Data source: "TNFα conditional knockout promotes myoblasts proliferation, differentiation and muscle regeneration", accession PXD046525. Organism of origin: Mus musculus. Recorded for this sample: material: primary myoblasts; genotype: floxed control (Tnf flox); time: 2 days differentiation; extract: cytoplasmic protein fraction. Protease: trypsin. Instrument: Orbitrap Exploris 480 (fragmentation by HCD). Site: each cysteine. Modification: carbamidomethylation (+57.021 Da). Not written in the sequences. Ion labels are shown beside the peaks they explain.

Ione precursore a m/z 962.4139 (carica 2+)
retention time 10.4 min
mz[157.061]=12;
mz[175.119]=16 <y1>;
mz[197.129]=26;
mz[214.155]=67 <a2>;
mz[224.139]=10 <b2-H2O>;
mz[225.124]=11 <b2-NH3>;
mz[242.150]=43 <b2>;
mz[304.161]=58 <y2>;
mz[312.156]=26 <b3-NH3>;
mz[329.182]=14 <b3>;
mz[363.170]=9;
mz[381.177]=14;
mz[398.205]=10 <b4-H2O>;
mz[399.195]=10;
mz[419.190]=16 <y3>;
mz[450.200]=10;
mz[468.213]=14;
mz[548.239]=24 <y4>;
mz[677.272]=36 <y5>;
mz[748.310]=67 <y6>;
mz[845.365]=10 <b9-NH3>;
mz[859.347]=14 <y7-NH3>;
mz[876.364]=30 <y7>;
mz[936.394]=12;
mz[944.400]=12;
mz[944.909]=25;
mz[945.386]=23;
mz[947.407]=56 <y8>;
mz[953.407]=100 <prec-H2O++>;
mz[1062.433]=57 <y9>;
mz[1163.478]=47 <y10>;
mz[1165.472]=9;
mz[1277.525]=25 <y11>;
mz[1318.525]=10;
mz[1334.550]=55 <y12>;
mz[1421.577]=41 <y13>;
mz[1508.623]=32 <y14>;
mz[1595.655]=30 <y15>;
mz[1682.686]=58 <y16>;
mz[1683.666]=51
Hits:
  QLSSSSGNTDAQAEEDER	0.99
Formula: C73H118N24O37
Calculated monoisotopic mass: 1922.8090 Da
Matched intensity: 80%
Bonds covered: 16 of 17
Protein: CAP-Gly domain-containing linker protein 1 (Clip1, Q922J3)
Position in protein: 1253-1270
Measured neutral mass: 1922.813 Da
Stretches of unproven order: Q1-L2